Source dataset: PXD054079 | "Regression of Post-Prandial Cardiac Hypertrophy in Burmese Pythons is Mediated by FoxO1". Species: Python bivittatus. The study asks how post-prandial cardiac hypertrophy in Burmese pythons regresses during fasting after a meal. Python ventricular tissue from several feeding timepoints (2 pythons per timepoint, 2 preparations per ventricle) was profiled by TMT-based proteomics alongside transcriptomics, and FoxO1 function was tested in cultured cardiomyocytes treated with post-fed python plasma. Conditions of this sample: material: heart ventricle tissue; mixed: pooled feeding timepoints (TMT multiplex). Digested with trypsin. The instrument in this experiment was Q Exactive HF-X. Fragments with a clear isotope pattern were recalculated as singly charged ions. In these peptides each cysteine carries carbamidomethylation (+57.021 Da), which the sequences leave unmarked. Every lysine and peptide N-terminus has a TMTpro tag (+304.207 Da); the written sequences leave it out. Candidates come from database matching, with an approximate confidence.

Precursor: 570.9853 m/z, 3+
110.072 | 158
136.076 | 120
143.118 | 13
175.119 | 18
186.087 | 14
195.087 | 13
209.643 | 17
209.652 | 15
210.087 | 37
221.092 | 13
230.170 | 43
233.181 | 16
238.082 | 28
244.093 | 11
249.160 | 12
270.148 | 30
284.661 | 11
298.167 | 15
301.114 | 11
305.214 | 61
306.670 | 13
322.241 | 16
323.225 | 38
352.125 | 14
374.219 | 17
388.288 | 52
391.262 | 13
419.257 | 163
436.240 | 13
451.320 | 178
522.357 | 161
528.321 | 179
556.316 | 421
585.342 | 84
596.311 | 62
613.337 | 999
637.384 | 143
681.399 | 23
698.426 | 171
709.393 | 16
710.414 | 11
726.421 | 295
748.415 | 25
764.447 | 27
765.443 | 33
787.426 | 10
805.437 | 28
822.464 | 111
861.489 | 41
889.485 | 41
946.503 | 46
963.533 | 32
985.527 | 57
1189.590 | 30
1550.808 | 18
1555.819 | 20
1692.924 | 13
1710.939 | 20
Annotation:
- y1, 451.320
- y2, 522.357
- y3, 637.384
- y4, 765.443
- y5, 822.464
- y6, 985.527
- b1, 419.257
- b2, 556.316
- b3, 613.337
- b4, 726.421
- b5, 889.485
- b6, 946.503
- b8, 1189.590
- y4-NH3, 748.415
- y4-H2O^2+, 374.219
- y5-NH3, 805.437
- b2-NH3^2+, 270.148
- b3-NH3, 596.311
- b3-H2O^2+, 298.167
- b4-NH3, 709.393
- b5-H2O^2+, 436.240
- a1, 391.262
- a2, 528.321
- a3, 585.342
- a4, 698.426
- a5, 861.489
- precursor, 1710.939
- int. GQ, 186.087
- int. HG, 195.087
- int. YG, 221.092
- int. QD, 244.093
- int. GQD, 301.114
- immonium H, 110.072
- immonium Y, 136.076
- intact tag, 305.214
Best candidate: NHGLYGQDAK 0.99
Molecular formula: C63[13C]14H121N17[15N]4O22
Matched intensity: 88%
Cleavages seen: 9 of 9
Protein match: Glutathione S-transferase (GSTP1, A0A9F2WHP1)
Position in protein: 77-86
Species: Python bivittatus
Order not fixed by the main ion series: none